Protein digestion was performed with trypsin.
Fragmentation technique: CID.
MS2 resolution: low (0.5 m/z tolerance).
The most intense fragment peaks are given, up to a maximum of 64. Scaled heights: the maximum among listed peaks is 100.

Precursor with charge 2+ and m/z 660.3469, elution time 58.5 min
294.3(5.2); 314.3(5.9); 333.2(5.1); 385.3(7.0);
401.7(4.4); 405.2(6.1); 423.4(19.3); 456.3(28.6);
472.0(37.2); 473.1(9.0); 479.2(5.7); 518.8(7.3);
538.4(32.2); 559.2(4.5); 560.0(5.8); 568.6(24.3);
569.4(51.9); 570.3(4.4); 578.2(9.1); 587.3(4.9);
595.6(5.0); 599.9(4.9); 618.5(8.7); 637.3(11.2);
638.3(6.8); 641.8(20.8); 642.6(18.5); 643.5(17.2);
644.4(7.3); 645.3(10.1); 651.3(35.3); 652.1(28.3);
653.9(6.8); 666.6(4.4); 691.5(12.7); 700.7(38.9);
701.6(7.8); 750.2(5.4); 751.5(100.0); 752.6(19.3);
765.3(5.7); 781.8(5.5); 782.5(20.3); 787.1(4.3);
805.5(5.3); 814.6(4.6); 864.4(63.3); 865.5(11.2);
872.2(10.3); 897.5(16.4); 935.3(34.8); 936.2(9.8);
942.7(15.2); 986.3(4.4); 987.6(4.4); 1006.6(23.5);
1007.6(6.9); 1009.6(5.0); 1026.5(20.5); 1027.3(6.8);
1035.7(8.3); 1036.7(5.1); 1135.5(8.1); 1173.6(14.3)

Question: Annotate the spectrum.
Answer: 294.3 y_2, 423.4 y_3, 538.4 y_4, 637.3 y_5, 751.5 y_6, 864.4 y_7, 935.3 y_8, 1006.6 y_9, 1135.5 y_10, 568.6 y_10^2+, 314.3 b_3, 385.3 b_4, 456.3 b_5, 569.4 b_6, 782.5 b_8, 897.5 b_9, 1026.5 b_10, 1173.6 b_11, 405.2 y_3-18, 1009.6 b_10-17, 651.3 parent-18^2+, 570.3 b_6 isotope, 752.6 y_6 isotope, 865.5 y_7 isotope, 936.2 y_8 isotope, 1007.6 y_9 isotope, 1027.3 b_10 isotope

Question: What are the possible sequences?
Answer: ALEAAINVDEFK
Conf.: 99%
Could also be: -

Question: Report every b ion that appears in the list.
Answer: b3, b4, b5, b6, b8, b9, b10 and b11.

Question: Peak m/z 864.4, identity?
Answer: m/z 864.4 is identified as y_7, representing the last 7 residues (INVDEFK), charge 1+.

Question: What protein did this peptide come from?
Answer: Peptidase M16C associated domain-containing protein (SAMN02745229_02313, A0A1M5ZJ45, Butyrivibrio fibrisolvens), residues 380 to 391.

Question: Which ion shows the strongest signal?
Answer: The signal at m/z 751.5 corresponds to y_6, namely the last 6 residues (NVDEFK), charge 1+.